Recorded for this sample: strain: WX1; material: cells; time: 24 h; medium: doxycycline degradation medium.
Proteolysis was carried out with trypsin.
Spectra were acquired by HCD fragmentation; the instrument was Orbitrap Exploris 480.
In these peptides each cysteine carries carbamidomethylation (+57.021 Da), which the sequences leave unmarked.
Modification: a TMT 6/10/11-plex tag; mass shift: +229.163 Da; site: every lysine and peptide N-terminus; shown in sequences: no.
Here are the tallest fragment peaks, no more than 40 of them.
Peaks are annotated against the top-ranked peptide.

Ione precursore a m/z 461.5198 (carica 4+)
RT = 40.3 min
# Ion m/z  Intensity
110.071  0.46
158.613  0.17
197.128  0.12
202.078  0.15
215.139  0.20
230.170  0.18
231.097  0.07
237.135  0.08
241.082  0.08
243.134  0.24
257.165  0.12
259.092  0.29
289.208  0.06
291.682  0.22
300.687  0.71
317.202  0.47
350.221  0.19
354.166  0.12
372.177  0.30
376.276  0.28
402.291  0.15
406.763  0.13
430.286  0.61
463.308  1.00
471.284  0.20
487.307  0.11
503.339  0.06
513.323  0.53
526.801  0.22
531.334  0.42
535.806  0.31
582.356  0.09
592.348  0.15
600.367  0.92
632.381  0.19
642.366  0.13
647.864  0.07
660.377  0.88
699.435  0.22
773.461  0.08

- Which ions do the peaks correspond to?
  376.276 (y1+ +K), 463.308 (y2+ +S), 600.367 (y3+ +H), 300.687 (y3++), 699.435 (y4+ +V), 350.221 (y4++), 406.763 (y5++ +L), 471.284 (y6++ +E), 535.806 (y7++ +E), 592.348 (y8++ +L), 317.202 (b1+ +S), 430.286 (b2+ +L), 531.334 (b3+ +T), 660.377 (b4+ +E), 773.461 (b5+ +L), 582.356 (y3-H2O+), 291.682 (y3-H2O++), 526.801 (y7-H2O++), 647.864 (y9-H2O++), 513.323 (b3-H2O+), 642.366 (b4-H2O+), 289.208 (a1+), 402.291 (a2+), 503.339 (a3+), 632.381 (a4+), 197.128 (internal LT-H2O), 215.139 (internal LT), 231.097 (internal TE), 237.135 (internal VH), 241.082 (internal EE-H2O), 243.134 (internal EL), 259.092 (internal EE), 354.166 (internal ELE-H2O), 372.177 (internal ELE), 110.071 (immonium H), 230.170 (whole tag)

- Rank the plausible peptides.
  SLTELEELVHSK (prob. 0.99)

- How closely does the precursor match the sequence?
  Referenced to the computed m/z of 461.5199, the error is -0.2 ppm.

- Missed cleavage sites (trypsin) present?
  No missed sites.

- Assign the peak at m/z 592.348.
  m/z 592.348 represents y8++, namely the last 8 residues (LEELVHSK), charge 2+.

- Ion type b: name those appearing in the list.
  b1, b2, b3, b4 and b5.